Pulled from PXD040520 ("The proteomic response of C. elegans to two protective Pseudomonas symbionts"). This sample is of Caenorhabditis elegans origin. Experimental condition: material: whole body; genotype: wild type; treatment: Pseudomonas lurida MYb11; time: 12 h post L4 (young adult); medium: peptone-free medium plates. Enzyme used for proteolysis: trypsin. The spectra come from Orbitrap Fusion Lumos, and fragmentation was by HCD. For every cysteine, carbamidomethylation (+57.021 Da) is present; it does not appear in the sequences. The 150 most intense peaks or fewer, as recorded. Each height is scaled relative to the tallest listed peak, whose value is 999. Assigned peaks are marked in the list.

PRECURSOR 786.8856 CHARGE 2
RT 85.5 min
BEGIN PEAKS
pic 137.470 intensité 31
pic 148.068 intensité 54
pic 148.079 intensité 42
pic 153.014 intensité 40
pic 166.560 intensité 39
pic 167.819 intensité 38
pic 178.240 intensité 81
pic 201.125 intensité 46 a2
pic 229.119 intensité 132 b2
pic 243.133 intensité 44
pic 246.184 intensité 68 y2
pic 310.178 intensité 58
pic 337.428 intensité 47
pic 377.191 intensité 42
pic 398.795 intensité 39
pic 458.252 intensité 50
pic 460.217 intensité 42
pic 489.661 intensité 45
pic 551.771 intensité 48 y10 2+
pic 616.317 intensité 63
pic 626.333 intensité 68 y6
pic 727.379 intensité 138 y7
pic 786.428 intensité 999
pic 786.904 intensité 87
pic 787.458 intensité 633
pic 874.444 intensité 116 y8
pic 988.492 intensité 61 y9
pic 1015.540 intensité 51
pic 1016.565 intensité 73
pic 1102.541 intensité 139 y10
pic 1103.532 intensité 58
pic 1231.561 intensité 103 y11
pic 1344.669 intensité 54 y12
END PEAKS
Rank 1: IDLENNFTGHGEVK (confidence 99%)
Modified residues: none; Formula: C68H105N19O24; Calculated mass: 1571.7580 Da; Error: -0.9 ppm; Share of listed intensity explained: 27%; Protein match: Fatty acid synthase (fasn-1, P91871); Organism: Caenorhabditis elegans; Precursor neutral mass: 1571.757 Da; Order not shown by the fragments: I1-D2, G9-E12, V13-K14